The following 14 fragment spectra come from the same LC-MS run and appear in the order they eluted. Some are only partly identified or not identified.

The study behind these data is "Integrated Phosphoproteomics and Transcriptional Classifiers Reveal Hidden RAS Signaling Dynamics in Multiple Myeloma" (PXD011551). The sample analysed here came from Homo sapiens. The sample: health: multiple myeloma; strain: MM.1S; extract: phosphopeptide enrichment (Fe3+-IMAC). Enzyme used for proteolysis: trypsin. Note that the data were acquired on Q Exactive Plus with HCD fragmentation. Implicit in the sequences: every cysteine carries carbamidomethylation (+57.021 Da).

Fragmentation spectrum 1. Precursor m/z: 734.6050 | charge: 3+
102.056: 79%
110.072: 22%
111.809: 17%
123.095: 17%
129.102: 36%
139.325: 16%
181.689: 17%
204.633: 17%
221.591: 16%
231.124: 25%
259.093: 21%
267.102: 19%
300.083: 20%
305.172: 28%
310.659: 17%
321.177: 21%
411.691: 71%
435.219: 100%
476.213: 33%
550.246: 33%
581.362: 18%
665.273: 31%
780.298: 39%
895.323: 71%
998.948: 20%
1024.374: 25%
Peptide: GKHS[+79.9663]LDSDEEEDDDDGGSSK
Confidence: tentative
Lower-ranked matches: GKHSLDS[+79.9663]DEEEDDDDGGSSK (tentative)
Positional isomers that this scan does not fully resolve.
Interpreted peaks (best match): 435.219 -> y5 | 102.056 -> E immonium | 411.691 -> b8-H3PO4++ | 895.323 -> y9 | 780.298 -> y8 | 129.102 -> y1-H2O | 476.213 -> b9-H3PO4++ | 550.246 -> y6 | 665.273 -> y7 | 305.172 -> b3-H2O | 1024.374 -> y10 | 110.072 -> H immonium | 259.093 -> EE internal | 321.177 -> y3 | 310.659 -> b6-H3PO4++

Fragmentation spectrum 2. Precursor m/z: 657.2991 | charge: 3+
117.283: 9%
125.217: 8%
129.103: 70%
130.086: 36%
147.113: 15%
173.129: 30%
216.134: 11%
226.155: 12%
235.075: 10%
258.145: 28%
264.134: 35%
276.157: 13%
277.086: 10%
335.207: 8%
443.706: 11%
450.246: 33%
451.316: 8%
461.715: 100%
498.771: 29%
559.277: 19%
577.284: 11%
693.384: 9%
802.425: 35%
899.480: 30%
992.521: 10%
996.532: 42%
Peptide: LSM[+15.9949]EDSKS[+79.9663]PPPKATEEK
Confidence: tentative
Lower-ranked matches: LSM[+15.9949]EDS[+79.9663]KSPPPKATEEK (speculative); LS[+79.9663]M[+15.9949]EDSKSPPPKATEEK (speculative)
Positional isomers that this scan does not fully resolve.
Interpreted peaks (best match): 129.103 -> y1-H2O | 996.532 -> y9 | 130.086 -> y1-NH3 | 802.425 -> y7 | 450.246 -> y8++ | 899.480 -> y8 | 173.129 -> a2 | 498.771 -> y9++ | 258.145 -> y2-H2O | 559.277 -> y5-H2O | 147.113 -> y1 | 276.157 -> y2 | 226.155 -> PK internal | 216.134 -> SK internal | 577.284 -> y5 | 277.086 -> M[+15.9949]E internal | 235.075 -> SM[+15.9949] internal

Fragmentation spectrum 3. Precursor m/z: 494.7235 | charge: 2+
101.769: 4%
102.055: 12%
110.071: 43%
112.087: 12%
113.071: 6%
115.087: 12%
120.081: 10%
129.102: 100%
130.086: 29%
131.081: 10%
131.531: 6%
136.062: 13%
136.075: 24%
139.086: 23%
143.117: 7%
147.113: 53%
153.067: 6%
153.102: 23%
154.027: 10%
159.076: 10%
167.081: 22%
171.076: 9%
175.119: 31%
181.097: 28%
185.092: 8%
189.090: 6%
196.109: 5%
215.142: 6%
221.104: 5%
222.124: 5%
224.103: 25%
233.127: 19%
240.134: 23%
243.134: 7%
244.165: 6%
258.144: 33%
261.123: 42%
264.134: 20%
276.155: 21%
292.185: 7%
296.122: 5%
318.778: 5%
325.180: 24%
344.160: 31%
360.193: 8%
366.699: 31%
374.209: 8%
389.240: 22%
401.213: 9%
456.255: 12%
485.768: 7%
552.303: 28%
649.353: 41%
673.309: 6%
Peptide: AST[+79.9663]PYIEK
Confidence: good
Interpreted peaks: 129.102 -> y1-H2O | 147.113 -> y1 | 649.353 -> y5 | 258.144 -> y2-H2O | 366.699 -> y6-H3PO4++ | 130.086 -> y1-NH3 | 552.303 -> y4 | 136.075 -> Y immonium | 325.180 -> y5++ | 389.240 -> y3 | 276.155 -> y2 | 102.055 -> E immonium | 159.076 -> b2 | 131.081 -> a2 | 374.209 -> PYI internal

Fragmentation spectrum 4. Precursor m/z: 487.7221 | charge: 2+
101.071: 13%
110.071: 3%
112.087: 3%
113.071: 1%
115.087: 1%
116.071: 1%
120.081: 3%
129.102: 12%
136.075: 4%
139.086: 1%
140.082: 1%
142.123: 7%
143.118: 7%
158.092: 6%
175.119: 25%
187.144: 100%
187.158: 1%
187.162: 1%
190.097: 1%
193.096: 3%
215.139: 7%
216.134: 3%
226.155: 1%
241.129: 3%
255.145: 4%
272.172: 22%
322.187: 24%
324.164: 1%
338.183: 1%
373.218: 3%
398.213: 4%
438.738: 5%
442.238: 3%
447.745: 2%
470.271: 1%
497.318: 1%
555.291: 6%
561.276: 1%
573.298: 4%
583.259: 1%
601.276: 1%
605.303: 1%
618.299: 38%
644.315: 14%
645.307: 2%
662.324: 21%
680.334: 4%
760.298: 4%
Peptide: TIGYTS[+79.9663]PR
Confidence: fair
Lower-ranked matches: TIGYT[+79.9663]SPR (speculative)
Positional isomers that this scan does not fully resolve.
Interpreted peaks (best match): 187.144 -> a2 | 175.119 -> y1 | 272.172 -> y2 | 662.324 -> y6-H3PO4 | 215.139 -> b2 | 158.092 -> y1-NH3 | 438.738 -> precursor-H3PO4++ | 760.298 -> y6 | 255.145 -> y2-NH3 | 136.075 -> Y immonium | 112.087 -> R-NH3 immonium | 442.238 -> y4-H3PO4 | 605.303 -> b6-H3PO4

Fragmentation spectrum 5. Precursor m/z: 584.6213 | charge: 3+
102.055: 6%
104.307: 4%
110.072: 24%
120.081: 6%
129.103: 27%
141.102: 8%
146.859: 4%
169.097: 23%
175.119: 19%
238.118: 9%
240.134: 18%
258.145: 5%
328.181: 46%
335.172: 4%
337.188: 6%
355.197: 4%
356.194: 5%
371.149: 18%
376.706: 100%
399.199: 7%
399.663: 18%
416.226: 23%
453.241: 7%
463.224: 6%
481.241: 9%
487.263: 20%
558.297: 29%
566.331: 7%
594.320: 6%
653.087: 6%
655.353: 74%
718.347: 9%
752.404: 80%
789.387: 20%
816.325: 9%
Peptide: APS[+79.9663]APPGTGALPPAAPSGR
Confidence: fair
Lower-ranked matches: APSAPPGT[+79.9663]GALPPAAPSGR (speculative)
Positional isomers that this scan does not fully resolve.
Interpreted peaks (best match): 376.706 -> y8++ | 752.404 -> y8 | 655.353 -> y7 | 328.181 -> y7++ | 558.297 -> y6 | 416.226 -> y4 | 169.097 -> b2 | 789.387 -> b10-H3PO4 | 487.263 -> y5 | 175.119 -> y1 | 240.134 -> PAA internal | 481.241 -> PPGTGA internal | 718.347 -> b9-H3PO4 | 816.325 -> b9 | 238.118 -> b3-H3PO4 | 141.102 -> a2 | 399.199 -> y4-NH3 | 337.188 -> PPAA internal

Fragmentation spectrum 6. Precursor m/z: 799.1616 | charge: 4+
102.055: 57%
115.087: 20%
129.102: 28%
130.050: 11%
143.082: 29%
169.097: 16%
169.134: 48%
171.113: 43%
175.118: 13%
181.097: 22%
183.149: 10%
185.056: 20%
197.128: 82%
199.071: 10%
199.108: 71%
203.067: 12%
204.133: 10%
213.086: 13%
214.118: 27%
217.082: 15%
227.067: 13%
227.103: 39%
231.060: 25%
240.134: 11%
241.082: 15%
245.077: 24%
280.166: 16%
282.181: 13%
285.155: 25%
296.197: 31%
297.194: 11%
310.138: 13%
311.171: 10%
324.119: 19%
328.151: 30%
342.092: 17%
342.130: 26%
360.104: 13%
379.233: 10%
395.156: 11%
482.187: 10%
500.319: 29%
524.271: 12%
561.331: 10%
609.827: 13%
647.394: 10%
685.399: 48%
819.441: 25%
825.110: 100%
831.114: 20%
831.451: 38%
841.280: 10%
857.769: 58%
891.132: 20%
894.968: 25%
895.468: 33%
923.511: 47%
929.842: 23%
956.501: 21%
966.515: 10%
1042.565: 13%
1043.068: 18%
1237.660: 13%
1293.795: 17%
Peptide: TPEPVVPTAPELRPSTSTDRPVT[+79.9663]PKPTSR
Confidence: speculative
Lower-ranked matches: TPEPVVPT[+79.9663]APELRPSTSTDRPVTPKPTSR (speculative); TPEPVVPTAPELRPS[+79.9663]TSTDRPVTPKPTSR (speculative); TPEPVVPTAPELRPSTS[+79.9663]TDRPVTPKPTSR (speculative)
Positional isomers that this scan does not fully resolve.
Interpreted peaks (best match): 199.108 -> b2 | 857.769 -> y23+++ | 102.055 -> E immonium | 685.399 -> y6 | 171.113 -> a2 | 296.197 -> PVV internal | 328.151 -> b3 | 181.097 -> b2-H2O | 310.138 -> b3-H2O | 175.118 -> y1 | 609.827 -> y10++ | 524.271 -> b5

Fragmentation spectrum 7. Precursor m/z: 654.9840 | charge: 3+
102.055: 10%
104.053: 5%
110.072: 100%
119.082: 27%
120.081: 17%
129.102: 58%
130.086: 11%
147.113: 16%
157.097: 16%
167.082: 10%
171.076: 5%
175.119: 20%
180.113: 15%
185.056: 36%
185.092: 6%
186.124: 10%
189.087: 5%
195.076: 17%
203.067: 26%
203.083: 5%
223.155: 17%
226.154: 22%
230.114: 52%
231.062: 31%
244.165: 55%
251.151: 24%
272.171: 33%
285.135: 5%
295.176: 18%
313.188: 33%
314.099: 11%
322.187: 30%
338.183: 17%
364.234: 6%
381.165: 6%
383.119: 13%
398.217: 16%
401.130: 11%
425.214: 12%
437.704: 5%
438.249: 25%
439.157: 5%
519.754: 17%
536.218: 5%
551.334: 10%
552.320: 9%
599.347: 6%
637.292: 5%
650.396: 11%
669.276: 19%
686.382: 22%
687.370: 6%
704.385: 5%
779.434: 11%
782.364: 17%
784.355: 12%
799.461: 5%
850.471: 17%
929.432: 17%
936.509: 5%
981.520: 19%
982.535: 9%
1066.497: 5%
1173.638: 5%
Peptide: DDTSLHLFHISTGKS[+79.9663]PK
Confidence: firm
Interpreted peaks: 110.072 -> H immonium | 129.102 -> y1-H2O | 244.165 -> y2 | 313.188 -> y3-H3PO4 | 231.062 -> b2 | 203.067 -> a2 | 226.154 -> y2-H2O | 686.382 -> y7-H3PO4 | 669.276 -> b6 | 782.364 -> b7 | 929.432 -> b8 | 120.081 -> F immonium | 338.183 -> SLH internal | 157.097 -> y3-H3PO4++ | 147.113 -> y1 | 398.217 -> HLF internal | 784.355 -> y7 | 314.099 -> b3-H2O | 401.130 -> b4-H2O | 130.086 -> y1-NH3 | 364.234 -> LHL internal | 599.347 -> y6-H3PO4 | 1066.497 -> b9 | 936.509 -> y9-H3PO4 | 799.461 -> y8-H3PO4

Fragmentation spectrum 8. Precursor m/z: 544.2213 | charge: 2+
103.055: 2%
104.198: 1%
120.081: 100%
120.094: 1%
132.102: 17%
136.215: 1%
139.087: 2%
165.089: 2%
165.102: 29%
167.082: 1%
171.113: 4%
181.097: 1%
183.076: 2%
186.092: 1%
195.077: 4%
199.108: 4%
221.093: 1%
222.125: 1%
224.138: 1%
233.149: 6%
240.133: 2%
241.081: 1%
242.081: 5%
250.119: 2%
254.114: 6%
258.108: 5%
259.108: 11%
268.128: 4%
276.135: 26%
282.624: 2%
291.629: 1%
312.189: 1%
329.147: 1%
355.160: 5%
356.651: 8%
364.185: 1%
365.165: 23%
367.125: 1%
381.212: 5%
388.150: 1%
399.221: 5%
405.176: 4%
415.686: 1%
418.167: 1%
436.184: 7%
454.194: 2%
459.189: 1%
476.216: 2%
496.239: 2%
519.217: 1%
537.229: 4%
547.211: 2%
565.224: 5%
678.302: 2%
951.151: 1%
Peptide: FQEADS[+79.9663]PTL
Confidence: firm
Interpreted peaks: 120.081 -> F immonium | 276.135 -> b2 | 132.102 -> y1 | 259.108 -> b2-NH3 | 233.149 -> y2 | 399.221 -> y4-H3PO4 | 258.108 -> QE internal | 405.176 -> b3 | 199.108 -> PT internal | 171.113 -> PT-CO internal | 476.216 -> b4 | 329.147 -> QEA internal | 181.097 -> PT-H2O internal | 388.150 -> b3-NH3 | 459.189 -> b4-NH3 | 312.189 -> y3-H2O

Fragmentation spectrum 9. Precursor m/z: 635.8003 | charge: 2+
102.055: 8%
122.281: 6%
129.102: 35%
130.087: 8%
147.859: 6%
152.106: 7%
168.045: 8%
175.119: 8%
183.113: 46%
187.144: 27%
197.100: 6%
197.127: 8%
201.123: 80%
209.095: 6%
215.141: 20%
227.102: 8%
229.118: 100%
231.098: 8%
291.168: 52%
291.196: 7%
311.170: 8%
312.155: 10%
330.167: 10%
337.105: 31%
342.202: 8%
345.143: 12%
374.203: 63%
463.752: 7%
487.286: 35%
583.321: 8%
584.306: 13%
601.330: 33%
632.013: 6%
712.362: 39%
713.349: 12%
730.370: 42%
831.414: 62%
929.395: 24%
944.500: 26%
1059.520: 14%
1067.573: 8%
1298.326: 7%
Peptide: LDLTENLT[+79.9663]GSK
Confidence: good
Lower-ranked matches: LDLTENLTGS[+79.9663]K (speculative)
Positional isomers that this scan does not fully resolve.
Interpreted peaks (best match): 229.118 -> b2 | 201.123 -> a2 | 374.203 -> y4-H3PO4 | 831.414 -> y8-H3PO4 | 291.168 -> y3 | 730.370 -> y7-H3PO4 | 487.286 -> y5-H3PO4 | 129.102 -> y1-H2O | 601.330 -> y6-H3PO4 | 187.144 -> LT-CO internal | 944.500 -> y9-H3PO4 | 929.395 -> y8 | 215.141 -> LT internal | 1059.520 -> y10-H3PO4 | 345.143 -> TEN internal | 330.167 -> DLT internal | 312.155 -> DLT-H2O internal | 197.127 -> LT-H2O internal | 342.202 -> b3 | 102.055 -> E immonium | 231.098 -> TE internal | 130.087 -> y1-NH3

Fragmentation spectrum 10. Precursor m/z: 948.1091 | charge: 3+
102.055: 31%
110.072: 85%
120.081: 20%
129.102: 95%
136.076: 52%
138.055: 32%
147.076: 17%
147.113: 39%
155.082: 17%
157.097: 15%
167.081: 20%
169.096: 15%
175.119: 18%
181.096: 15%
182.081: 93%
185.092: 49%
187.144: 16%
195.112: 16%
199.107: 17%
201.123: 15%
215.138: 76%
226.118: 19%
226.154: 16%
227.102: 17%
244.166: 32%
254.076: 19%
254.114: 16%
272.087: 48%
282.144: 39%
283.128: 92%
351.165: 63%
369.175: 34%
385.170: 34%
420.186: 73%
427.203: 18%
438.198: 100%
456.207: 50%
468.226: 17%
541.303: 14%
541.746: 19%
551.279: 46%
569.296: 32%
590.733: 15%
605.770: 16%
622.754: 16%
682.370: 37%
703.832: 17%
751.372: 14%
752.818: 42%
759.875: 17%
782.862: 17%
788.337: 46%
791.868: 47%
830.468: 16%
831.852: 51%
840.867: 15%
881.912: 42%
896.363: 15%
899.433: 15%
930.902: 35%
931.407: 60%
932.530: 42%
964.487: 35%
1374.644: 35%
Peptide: RSNS[+79.9663]SGNLHM[+15.9949]AGLTASPTPPSSSIITY
Confidence: speculative
Lower-ranked matches: RS[+79.9663]NSSGNLHM[+15.9949]AGLTASPTPPSSSIITY (speculative); RSNSS[+79.9663]GNLHM[+15.9949]AGLTASPTPPSSSIITY (speculative)
Positional isomers that this scan does not fully resolve.
Interpreted peaks (best match): 182.081 -> y1 | 283.128 -> y2 | 110.072 -> H immonium | 931.407 -> b18-NH3++ | 136.076 -> Y immonium | 831.852 -> b16-H2O++ | 456.207 -> PPSSS internal | 791.868 -> b16-H3PO4++ | 788.337 -> b15-H2O++ | 752.818 -> b14-H2O++ | 282.144 -> PPS internal | 930.902 -> b18-H2O++ | 964.487 -> y9 | 369.175 -> PPSS internal | 569.296 -> PPSSSI internal | 541.746 -> b10-H3PO4++ | 427.203 -> b4-H3PO4 | 468.226 -> b9-H3PO4++ | 605.770 -> b12-H3PO4++ | 896.363 -> b8 | 840.867 -> b16++ | 590.733 -> b10++

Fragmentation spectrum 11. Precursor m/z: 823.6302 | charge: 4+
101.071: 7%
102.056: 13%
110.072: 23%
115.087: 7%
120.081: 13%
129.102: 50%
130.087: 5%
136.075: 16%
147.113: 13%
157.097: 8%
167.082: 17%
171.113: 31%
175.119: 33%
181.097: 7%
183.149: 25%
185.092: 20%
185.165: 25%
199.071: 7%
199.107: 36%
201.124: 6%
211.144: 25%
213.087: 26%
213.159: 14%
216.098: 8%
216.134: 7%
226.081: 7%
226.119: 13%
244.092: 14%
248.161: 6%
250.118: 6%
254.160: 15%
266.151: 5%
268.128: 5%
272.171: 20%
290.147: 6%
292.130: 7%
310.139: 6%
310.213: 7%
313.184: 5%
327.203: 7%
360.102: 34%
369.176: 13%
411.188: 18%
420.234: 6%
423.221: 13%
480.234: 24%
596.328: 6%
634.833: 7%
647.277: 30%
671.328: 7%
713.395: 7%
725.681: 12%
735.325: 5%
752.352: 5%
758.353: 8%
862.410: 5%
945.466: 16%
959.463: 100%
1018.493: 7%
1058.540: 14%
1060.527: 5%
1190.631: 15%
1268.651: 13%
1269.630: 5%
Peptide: TPSTPQSQHFYQMPT[+79.9663]PDPLVPSKPMEDR
Confidence: tentative
Lower-ranked matches: TPST[+79.9663]PQSQHFYQMPTPDPLVPSKPMEDR (speculative); TPS[+79.9663]TPQSQHFYQMPTPDPLVPSKPMEDR (speculative); TPSTPQS[+79.9663]QHFYQMPTPDPLVPSKPMEDR (speculative)
Positional isomers that this scan does not fully resolve.
Interpreted peaks (best match): 959.463 -> y8 | 199.107 -> b2 | 175.119 -> y1 | 171.113 -> a2 | 647.277 -> y5 | 213.087 -> PD internal | 211.144 -> PL internal | 185.165 -> LV-CO internal | 183.149 -> PL-CO internal | 480.234 -> y8++ | 110.072 -> H immonium | 185.092 -> PS internal | 167.082 -> PS-H2O internal | 136.075 -> Y immonium | 213.159 -> LV internal | 1058.540 -> y9 | 226.119 -> PQ internal | 102.056 -> E immonium | 1268.651 -> y11 | 120.081 -> F immonium | 369.176 -> b4-H2O | 423.221 -> PDPL internal | 157.097 -> PS-CO internal | 216.098 -> QS internal | 758.353 -> y6-NH3 | 634.833 -> y11++ | 292.130 -> YQ internal | 310.213 -> PLV internal | 101.071 -> Q immonium | 181.097 -> b2-H2O | 216.134 -> SK internal | 310.139 -> PDP internal | 290.147 -> y2 | 862.410 -> y7 | 268.128 -> b3-H2O

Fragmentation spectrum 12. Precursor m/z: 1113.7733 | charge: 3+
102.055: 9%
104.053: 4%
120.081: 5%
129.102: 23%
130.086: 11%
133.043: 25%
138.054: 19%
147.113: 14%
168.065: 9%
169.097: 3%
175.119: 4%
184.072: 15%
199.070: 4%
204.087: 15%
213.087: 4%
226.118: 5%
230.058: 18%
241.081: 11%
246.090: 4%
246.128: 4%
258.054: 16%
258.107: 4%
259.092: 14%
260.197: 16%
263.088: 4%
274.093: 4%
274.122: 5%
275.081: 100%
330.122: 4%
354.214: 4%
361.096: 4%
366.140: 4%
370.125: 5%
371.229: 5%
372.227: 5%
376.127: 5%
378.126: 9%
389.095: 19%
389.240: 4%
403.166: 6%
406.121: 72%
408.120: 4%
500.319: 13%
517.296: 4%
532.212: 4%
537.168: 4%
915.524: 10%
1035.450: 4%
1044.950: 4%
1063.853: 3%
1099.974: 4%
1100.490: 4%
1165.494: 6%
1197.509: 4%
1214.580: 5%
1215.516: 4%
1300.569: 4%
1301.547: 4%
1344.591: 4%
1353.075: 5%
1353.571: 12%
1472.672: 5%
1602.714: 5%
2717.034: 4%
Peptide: CNMMSQCLEEEEVEEEDS[+79.9663]DREIQELK
Confidence: good
Interpreted peaks: 275.081 -> b2 | 406.121 -> b3 | 133.043 -> a1 | 129.102 -> y1-H2O | 389.095 -> b3-NH3 | 258.054 -> b2-NH3 | 260.197 -> y2 | 147.113 -> y1 | 259.092 -> EE internal | 130.086 -> y1-NH3 | 241.081 -> EE-H2O internal | 915.524 -> y7 | 102.055 -> E immonium | 378.126 -> a3 | 403.166 -> CLE internal | 376.127 -> SQC internal | 371.229 -> y3-H2O | 274.122 -> CL internal | 1472.672 -> y12-H3PO4 | 258.107 -> QE internal | 246.090 -> NM internal | 263.088 -> MM internal | 389.240 -> y3 | 104.053 -> M immonium | 246.128 -> CL-CO internal | 517.296 -> y4

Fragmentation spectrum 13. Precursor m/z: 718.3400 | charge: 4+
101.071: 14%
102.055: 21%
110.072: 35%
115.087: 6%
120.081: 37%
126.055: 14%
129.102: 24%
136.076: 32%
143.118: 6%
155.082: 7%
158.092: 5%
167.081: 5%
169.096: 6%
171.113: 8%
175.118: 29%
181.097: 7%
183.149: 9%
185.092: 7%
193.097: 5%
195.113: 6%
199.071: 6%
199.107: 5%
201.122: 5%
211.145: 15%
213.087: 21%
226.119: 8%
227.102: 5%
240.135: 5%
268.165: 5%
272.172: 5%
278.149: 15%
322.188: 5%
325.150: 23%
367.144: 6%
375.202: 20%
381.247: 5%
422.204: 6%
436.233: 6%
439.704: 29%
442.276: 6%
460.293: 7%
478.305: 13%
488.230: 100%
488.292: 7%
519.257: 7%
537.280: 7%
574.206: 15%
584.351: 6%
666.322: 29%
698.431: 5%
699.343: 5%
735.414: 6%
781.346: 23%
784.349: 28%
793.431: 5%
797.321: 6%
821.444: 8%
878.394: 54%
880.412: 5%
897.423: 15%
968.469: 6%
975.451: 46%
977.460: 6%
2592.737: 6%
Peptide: AGSNEDPILAPSGT[+79.9663]PPPTIPPDETFGGR
Confidence: tentative
Lower-ranked matches: AGSNEDPILAPS[+79.9663]GTPPPTIPPDETFGGR (speculative)
Positional isomers that this scan does not fully resolve.
Interpreted peaks (best match): 488.230 -> y9++ | 878.394 -> y8 | 975.451 -> y9 | 120.081 -> F immonium | 175.118 -> y1 | 666.322 -> y6 | 439.704 -> y8++ | 784.349 -> b8 | 781.346 -> y7 | 325.150 -> y6-NH3++ | 102.055 -> E immonium | 213.087 -> DP internal | 211.145 -> PI internal | 897.423 -> b9 | 574.206 -> b6 | 101.071 -> a2 | 183.149 -> PI-CO internal | 171.113 -> PT-CO internal | 537.280 -> y5 | 185.092 -> PS internal | 181.097 -> PT-H2O internal | 968.469 -> b10 | 169.096 -> AP internal | 436.233 -> y4 | 195.113 -> PP internal | 199.107 -> PT internal | 880.412 -> b9-NH3 | 167.081 -> PS-H2O internal | 158.092 -> y1-NH3

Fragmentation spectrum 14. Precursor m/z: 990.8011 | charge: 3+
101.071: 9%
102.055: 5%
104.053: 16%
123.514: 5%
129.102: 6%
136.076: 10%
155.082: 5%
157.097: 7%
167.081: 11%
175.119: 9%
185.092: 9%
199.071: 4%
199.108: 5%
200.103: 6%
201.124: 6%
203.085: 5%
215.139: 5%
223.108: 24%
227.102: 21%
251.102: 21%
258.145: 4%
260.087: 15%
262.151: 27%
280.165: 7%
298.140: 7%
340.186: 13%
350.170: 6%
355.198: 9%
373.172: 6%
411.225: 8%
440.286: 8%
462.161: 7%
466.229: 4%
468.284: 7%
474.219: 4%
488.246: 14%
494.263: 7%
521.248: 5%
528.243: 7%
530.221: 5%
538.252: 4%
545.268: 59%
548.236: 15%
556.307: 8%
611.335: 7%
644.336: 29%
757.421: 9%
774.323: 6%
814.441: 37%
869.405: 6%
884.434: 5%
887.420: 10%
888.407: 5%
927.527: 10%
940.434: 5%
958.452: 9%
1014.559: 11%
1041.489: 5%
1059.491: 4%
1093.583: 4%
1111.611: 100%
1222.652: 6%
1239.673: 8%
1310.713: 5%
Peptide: SYVS[+79.9663]EPELATLSGDMAQPSLGLVGPESR
Confidence: good
Lower-ranked matches: SYVSEPELATLS[+79.9663]GDMAQPSLGLVGPESR (speculative)
Positional isomers that this scan does not fully resolve.
Interpreted peaks (best match): 1111.611 -> y11 | 545.268 -> y5 | 814.441 -> y8 | 644.336 -> y6 | 262.151 -> y2 | 223.108 -> a2 | 251.102 -> b2 | 227.102 -> EP internal | 104.053 -> M immonium | 548.236 -> b5-H3PO4 | 260.087 -> SGD internal | 488.246 -> y4 | 340.186 -> PEL internal | 167.081 -> PS-H2O internal | 1014.559 -> y10 | 136.076 -> Y immonium | 927.527 -> y9 | 887.420 -> b8-H3PO4 | 355.198 -> PSLG internal | 175.119 -> y1 | 185.092 -> PS internal | 958.452 -> b9-H3PO4 | 757.421 -> y7 | 101.071 -> Q immonium | 556.307 -> y11++ | 1239.673 -> y12 | 411.225 -> PELA internal | 468.284 -> PSLGL internal | 611.335 -> y12-H2O++ | 528.243 -> y5-NH3 | 157.097 -> VG internal | 350.170 -> b3 | 200.103 -> AQ internal | 201.124 -> LS internal | 1222.652 -> y12-NH3 | 129.102 -> VG-CO internal | 373.172 -> LSGD internal | 774.323 -> b7-H3PO4 | 199.108 -> EP-CO internal | 215.139 -> TL internal | 203.085 -> MA internal | 155.082 -> GP internal | 102.055 -> E immonium | 1310.713 -> y13 | 1059.491 -> b10-H3PO4 | 258.145 -> LSG internal